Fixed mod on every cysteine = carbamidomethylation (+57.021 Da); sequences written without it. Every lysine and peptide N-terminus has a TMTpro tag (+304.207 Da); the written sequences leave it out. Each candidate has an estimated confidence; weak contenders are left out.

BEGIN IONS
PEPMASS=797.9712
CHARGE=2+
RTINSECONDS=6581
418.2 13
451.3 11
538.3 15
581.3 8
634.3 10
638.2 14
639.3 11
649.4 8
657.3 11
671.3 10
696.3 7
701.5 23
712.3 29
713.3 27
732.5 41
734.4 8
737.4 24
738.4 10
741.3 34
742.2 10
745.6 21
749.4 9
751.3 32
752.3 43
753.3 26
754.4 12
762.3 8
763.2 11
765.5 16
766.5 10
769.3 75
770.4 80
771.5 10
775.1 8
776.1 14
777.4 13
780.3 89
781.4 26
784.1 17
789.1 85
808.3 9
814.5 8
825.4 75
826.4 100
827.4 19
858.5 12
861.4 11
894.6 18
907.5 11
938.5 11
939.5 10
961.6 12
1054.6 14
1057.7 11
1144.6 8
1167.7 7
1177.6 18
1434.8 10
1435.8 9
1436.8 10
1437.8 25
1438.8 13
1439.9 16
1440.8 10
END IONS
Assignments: {"451.3": "y1", "538.3": "y2", "701.5": "y3", "814.5": "y4", "961.6": "y5", "1177.6": "y7", "418.2": "b1", "634.3": "b3", "894.6": "b5", "1057.7": "b6", "1144.6": "b7", "789.1": "prec-H2O++"}
Sequence: LSEFIYSK
Certainty: 0.90
Chemical formula: C63[13C]14H121N11[15N]4O20 | Error: +0.9 ppm | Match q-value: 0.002 | Taxon: Homo sapiens | Residues the ladder does not order: S2-E3

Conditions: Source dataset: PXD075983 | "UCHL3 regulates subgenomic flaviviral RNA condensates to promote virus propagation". Source species: Homo sapiens. Digested with trypsin. The spectra come from Q Exactive HF, and fragmentation was by CID. Expect fragment mass errors of up to 0.5 m/z.